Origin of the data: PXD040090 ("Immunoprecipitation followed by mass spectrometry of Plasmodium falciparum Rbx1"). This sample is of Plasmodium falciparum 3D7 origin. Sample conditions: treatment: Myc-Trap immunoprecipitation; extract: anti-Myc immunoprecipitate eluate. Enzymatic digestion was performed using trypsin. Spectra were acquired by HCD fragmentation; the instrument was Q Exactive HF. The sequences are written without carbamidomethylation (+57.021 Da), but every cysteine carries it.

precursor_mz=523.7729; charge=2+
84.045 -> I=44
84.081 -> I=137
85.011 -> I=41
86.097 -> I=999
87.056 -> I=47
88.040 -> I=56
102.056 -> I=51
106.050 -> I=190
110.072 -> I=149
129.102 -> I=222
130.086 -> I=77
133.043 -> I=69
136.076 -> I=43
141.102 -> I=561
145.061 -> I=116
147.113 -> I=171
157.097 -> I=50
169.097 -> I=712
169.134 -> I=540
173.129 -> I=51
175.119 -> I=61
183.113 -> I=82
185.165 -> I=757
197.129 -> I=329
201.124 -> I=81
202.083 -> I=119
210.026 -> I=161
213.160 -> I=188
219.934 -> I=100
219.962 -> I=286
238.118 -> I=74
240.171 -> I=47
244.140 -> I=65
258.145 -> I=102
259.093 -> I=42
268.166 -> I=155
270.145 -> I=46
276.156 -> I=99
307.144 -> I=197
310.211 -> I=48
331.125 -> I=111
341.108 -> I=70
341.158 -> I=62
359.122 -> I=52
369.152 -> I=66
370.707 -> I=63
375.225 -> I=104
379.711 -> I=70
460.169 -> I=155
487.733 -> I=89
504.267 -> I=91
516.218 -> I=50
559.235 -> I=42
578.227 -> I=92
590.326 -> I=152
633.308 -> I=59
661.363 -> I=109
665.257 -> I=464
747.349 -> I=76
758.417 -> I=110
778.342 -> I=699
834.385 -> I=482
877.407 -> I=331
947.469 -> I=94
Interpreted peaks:
- imm(E-H2O), 84.045
- imm(K-NH3), 84.081
- imm(L/I), 86.097
- imm(N), 87.056
- imm(E), 102.056
- y1-H2O, 129.102
- y1-NH3, 130.086
- y1, 147.113
- a2, 185.165
- b2, 213.160
- y2-H2O, 258.145
- y2, 276.156
- internal SNE, 331.125
- y3, 375.225
- internal SNEE, 460.169
- y4, 504.267
- y5, 633.308
- y6, 747.349
- y7, 834.385
- y8, 947.469
First choice: VLSNEEVEK, probability 0.99
Modified residues: none
Calculated mass: 1045.5292 Da
Mass error: +2.0 ppm
Bonds covered: 8 of 8
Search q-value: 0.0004
Precursor neutral mass: 1045.531 Da
Order taken from the database: none